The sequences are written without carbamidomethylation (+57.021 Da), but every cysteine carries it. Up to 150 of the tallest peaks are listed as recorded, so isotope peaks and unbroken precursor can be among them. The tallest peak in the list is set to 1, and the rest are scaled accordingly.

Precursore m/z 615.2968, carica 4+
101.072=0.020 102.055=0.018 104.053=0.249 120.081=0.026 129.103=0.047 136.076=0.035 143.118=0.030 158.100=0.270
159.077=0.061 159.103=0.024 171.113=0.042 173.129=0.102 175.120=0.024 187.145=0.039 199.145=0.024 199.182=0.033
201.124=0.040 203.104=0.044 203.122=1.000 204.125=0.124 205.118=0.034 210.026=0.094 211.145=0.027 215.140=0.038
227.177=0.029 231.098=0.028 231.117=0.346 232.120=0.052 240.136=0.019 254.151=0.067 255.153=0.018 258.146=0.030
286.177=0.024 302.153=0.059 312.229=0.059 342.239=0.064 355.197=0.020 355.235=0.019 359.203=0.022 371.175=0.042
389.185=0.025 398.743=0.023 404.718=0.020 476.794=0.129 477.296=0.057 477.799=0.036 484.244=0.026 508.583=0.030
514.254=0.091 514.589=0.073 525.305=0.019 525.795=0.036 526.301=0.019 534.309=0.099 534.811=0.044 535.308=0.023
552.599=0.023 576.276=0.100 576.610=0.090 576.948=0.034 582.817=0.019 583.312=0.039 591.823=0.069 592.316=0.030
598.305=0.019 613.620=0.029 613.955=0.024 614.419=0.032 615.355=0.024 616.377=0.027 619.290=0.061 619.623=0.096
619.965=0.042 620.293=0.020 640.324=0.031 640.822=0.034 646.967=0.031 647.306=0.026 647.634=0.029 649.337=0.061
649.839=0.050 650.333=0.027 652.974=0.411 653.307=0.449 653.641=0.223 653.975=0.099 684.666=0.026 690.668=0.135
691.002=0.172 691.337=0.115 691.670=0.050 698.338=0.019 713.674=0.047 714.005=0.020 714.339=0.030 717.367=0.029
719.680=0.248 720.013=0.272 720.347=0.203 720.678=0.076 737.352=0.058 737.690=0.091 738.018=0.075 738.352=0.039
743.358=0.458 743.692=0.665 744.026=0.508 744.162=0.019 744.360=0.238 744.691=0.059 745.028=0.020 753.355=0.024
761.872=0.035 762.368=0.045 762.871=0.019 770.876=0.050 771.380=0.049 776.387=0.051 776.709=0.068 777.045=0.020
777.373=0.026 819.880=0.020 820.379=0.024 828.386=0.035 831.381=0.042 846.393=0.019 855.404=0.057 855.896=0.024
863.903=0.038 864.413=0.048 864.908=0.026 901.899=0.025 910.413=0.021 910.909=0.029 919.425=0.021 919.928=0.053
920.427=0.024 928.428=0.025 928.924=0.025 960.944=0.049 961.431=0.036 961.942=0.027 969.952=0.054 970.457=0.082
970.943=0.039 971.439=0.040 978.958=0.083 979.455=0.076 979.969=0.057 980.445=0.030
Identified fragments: 203.122 is a2, 743.692 is y20(3+) isotope, 744.026 is y20(3+) 2nd isotope, 743.358 is y20(3+), 653.307 is y17(3+) isotope, 652.974 is y17(3+), 231.117 is b2, 720.013 is y19(3+) isotope, 104.053 is immonium M, 719.680 is y19(3+), 744.360 is y20(3+) 3rd isotope, 653.641 is y17(3+) 2nd isotope, 720.347 is y19(3+) 2nd isotope, 691.002 is y18(3+) isotope, 690.668 is y18(3+), 476.794 is y8(2+), 204.125 is a2 isotope, 691.337 is y18(3+) 2nd isotope, 173.129 is int(SI-CO), 576.276 is y15(3+), 534.309 is y9(2+), 653.975 is y17(3+) 3rd isotope, 619.623 is y16(3+) isotope, 514.254 is y13(3+), 576.610 is y15(3+) isotope, 978.958 is y17(2+), 970.457 is y17-H2O(2+) isotope, 979.455 is y17(2+) isotope, 720.678 is y19(3+) 3rd isotope, 514.589 is y13(3+) isotope, 591.823 is y10(2+), 649.337 is y11(2+), 619.290 is y16(3+), 159.077 is int(AS), 302.153 is b3, 855.404 is y15-NH3(2+), 477.296 is y8(2+) isotope, 969.952 is y17-H2O(2+), 919.928 is y16-NH3(2+), 232.120 is b2 isotope, 776.387 is y21(3+), 691.670 is y18(3+) 3rd isotope, 649.839 is y11(2+) isotope, 770.876 is y13(2+), 771.380 is y13(2+) isotope, 762.368 is y13-NH3(2+), 534.811 is y9(2+) isotope, 203.104 is int(TE-CO), 371.175 is b4-H2O, 171.113 is int(VA), 201.124 is int(SI), 187.145 is int(IT-CO), 583.312 is y10-NH3(2+), 215.140 is int(IT), 863.903 is y15(2+), 477.799 is y8(2+) 2nd isotope, 525.795 is y9-NH3(2+), 761.872 is y13-H2O(2+), 828.386 is y14(2+), 576.948 is y15(3+) 2nd isotope, 640.822 is y11-NH3(2+), 640.324 is y11-H2O(2+), 258.146 is int(VAS), 143.118 is int(VA-CO), 231.098 is int(TE), 211.145 is int(PL), 928.428 is y16(2+), 928.924 is y16(2+) isotope, 389.185 is b4, 175.120 is y1, 920.427 is y16-NH3(2+) isotope, 820.379 is y14-NH3(2+) isotope, 398.743 is y7(2+), 552.599 is y14(3+), 535.308 is y9(2+) 2nd isotope, 359.203 is y3, 919.425 is y16-H2O(2+), 101.072 is immonium Q, 819.880 is y14-NH3(2+), 762.871 is y13-NH3(2+) isotope, 698.338 is y12-NH3(2+), 240.136 is int(VAS-H2O), 582.817 is y10-H2O(2+), 525.305 is y9-H2O(2+), 526.301 is y9-NH3(2+) isotope, 102.055 is immonium E
Proposed peptide: MVASITEADQDDDDRAPLRPSR [0.99]
Calculated monoisotopic mass: 2457.1554 Da; Precursor mass error: +1.1 ppm; Explained intensity: 78%; Bond coverage: 16 of 21

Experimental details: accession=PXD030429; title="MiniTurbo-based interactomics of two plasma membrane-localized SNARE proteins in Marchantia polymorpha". The origin of the sample is Marchantia polymorpha. For digestion, trypsin was used. MS2 spectra: HCD, acquired on Q Exactive.